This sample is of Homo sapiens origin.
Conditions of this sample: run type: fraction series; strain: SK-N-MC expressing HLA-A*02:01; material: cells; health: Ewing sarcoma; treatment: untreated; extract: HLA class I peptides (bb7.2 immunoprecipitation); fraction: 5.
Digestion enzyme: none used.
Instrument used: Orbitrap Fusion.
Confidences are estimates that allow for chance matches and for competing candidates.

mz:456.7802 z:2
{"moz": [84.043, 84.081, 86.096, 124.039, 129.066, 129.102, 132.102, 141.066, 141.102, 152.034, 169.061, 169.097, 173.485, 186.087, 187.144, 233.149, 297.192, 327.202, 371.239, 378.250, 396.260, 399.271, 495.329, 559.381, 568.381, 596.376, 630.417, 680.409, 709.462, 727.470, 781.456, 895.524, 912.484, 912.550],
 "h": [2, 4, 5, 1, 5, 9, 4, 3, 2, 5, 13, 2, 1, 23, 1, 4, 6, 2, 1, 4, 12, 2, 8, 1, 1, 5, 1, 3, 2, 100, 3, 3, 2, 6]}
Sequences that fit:
  GQPAKVVTI | 99%
Elemental formula: C41H73N11O12
Error: +2.0 ppm
Explained intensity: 84%
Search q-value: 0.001
Protein match: Chromodomain-helicase-DNA-binding protein 8 (CHD8, Q9HCK8)
Position in protein: 332-340
Taxon: Homo sapiens
Precursor neutral mass: 911.546 Da
Order not fixed by the main ion series: G1-Q2, K5-V7
Fragment matches: imm(Q-NH3) (84.04), imm(K-NH3) (84.08), imm(L/I) (86.10), y1+ (132.10), internal PA-CO (141.10), b2-NH3+ (169.06), internal PA (169.10), b2+ (186.09), y2+ (233.15), internal PAK (297.19), internal PAKV (396.26), internal PAKVV (495.33), y5+ (559.38), internal PAKVVT (596.38), y6+ (630.42), b7+ (680.41), y7-H2O+ (709.46), y7+ (727.47), b8+ (781.46), prec+ (912.55)